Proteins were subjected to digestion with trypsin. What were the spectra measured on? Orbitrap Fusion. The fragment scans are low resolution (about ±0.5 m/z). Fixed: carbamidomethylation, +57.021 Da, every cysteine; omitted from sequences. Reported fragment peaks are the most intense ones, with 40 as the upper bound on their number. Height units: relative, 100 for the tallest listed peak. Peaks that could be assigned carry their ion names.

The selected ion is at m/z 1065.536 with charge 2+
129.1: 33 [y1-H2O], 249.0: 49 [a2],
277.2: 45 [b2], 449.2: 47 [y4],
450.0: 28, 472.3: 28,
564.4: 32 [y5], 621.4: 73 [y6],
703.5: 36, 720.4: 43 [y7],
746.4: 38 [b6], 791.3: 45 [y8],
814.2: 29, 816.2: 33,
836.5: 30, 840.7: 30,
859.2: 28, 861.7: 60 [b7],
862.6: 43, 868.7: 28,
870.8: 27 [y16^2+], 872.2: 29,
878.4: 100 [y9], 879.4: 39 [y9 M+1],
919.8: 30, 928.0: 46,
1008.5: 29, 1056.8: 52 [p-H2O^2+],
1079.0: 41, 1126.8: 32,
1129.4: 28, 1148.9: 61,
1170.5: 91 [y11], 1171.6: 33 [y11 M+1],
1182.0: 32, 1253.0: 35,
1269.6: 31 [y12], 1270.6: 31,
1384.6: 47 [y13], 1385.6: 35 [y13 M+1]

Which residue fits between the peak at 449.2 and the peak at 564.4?
The interval measures 115.2 and matches aspartate (D), residue mass 115.0.

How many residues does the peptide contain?
Its length is 19 residues.

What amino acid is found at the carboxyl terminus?
Lysine [K].

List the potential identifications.
YLLDKLDVYESAVGDSNTK
Confidence: almost certain
Competing matches: nothing close

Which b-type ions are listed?
b2, b6 and b7.